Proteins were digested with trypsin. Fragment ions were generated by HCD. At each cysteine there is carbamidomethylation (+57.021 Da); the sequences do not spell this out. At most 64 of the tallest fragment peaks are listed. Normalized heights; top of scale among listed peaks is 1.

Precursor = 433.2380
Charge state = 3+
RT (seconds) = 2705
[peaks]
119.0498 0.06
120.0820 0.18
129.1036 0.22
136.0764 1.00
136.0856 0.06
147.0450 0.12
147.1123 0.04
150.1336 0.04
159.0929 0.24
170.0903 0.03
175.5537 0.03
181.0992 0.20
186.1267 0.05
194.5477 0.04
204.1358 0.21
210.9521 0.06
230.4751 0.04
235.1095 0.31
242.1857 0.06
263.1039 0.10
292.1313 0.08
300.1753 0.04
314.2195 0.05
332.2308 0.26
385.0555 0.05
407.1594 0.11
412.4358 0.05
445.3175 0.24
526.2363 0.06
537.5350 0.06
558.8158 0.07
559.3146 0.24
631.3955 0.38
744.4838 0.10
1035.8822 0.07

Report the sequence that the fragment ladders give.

The precursor sits at m/z 433.2380 with charge 3+, so the neutral mass is 1296.692 Da.

y ions: C-terminus first, starting mass water plus a proton (19.018):
y1 147.1123: +128.0945 = K
y2 204.1358: +57.0235 = G
y3 332.2308: +128.0950 = K
y4 445.3175: +113.0867 = L/I
y5 631.3955: +186.0780 = W
y6 744.4838: +113.0883 = L/I
From the end of the y ladder to the whole peptide (MH+): 553.22 = an unassigned stretch

Beginning at a proton (1.007), read the b ions from the N-terminus:
b2 292.1313: +291.1240 = a mass that would fit Q + Y
b3 407.1594: +115.0281 = D

From b 407.1594, y 744.4838 and the neutral mass: 147.06 = F

These steps get as far as {291.1240}DFLWLKGK, leaving the gaps open. L is written for L/I.

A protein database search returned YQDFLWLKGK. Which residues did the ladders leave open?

Gap 291.1240 -> YQ (291.122)
Its calculated mass is 1296.687 Da, and the precursor gives 1296.692.

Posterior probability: 0.99
Fragment annotation:
Imm-F 120.0820
y1-H2O 129.1036
Imm-Y 136.0764
y1 147.1123
Imm-W 159.0929
y2-H2O 186.1267
y2 204.1358
int DF-CO 235.1095
int LK 242.1857
int DF 263.1039
b2 292.1313
int LW 300.1753
y3-H2O 314.2195
y3 332.2308
b3 407.1594
y4 445.3175
y9-H2O 2+ 558.8158
y9-NH3 2+ 559.3146
y5 631.3955
y6 744.4838